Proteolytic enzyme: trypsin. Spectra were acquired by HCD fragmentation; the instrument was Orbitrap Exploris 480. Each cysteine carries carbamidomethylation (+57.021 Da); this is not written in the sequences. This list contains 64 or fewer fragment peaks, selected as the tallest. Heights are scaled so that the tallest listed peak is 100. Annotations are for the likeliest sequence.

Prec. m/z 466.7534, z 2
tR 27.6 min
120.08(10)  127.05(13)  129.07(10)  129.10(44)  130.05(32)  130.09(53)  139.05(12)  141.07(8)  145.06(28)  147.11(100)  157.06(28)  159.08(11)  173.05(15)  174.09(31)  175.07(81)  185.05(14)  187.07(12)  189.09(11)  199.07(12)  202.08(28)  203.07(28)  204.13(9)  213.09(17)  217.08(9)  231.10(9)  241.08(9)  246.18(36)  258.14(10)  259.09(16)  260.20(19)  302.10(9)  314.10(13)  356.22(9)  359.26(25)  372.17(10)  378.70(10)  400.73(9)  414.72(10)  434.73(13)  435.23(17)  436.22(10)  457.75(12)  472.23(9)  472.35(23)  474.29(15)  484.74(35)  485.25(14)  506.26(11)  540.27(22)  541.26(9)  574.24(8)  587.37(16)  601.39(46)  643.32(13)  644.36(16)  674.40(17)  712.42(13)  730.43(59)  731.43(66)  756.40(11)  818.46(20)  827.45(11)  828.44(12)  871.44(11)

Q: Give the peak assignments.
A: y1 147.11; y2 260.20; y3 359.26; y4 474.29; y5 587.37; y6 674.40; y7 731.43; y8 818.46; b2 202.08; b6 574.24; y1-18 129.10; y1-17 130.09; y8-18^2+ 400.73; b2-17 185.05; a2 174.09; precursor-18^2+ 457.75; int GSL 258.14

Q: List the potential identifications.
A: NSGSLDVLK (strong)